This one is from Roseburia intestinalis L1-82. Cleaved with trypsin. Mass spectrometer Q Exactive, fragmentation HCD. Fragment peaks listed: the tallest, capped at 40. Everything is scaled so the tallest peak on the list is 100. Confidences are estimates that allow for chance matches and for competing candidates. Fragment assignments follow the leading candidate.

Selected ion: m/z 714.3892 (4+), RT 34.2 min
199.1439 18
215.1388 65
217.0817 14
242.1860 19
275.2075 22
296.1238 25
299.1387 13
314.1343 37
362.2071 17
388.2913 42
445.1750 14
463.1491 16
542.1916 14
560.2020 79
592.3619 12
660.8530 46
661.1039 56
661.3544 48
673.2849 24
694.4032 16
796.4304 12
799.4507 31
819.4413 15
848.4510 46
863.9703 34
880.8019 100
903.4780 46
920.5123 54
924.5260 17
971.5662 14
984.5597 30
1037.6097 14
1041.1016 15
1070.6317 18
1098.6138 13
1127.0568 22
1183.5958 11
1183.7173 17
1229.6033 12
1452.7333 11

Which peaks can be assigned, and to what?
b2: 215.1388
int. SE: 217.0817
int. IK: 242.1860
y2: 275.2075
int. PSE-H2O: 296.1238
int. PSE: 314.1343
y3: 388.2913
int. PSEM: 445.1750
int. SEMD: 463.1491
int. PSEMD: 560.2020
y10²⁺: 592.3619
y23⁴⁺: 660.8530
y23⁴⁺ isotope: 661.1039
y23⁴⁺ 2nd isotope: 661.3544
int. PSEMDI: 673.2849
y18³⁺: 694.4032
y14²⁺: 799.4507
y21³⁺: 819.4413
y22³⁺: 848.4510
y15²⁺: 863.9703
y23³⁺: 880.8019
b24³⁺: 903.4780
y16²⁺: 920.5123
y8: 971.5662
y17²⁺: 984.5597
y18²⁺: 1041.1016
y9: 1070.6317
y19²⁺: 1098.6138
y10: 1183.7173

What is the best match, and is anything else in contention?
TLPSEMDIKLEGDEIIVTRPNDLKK (99%)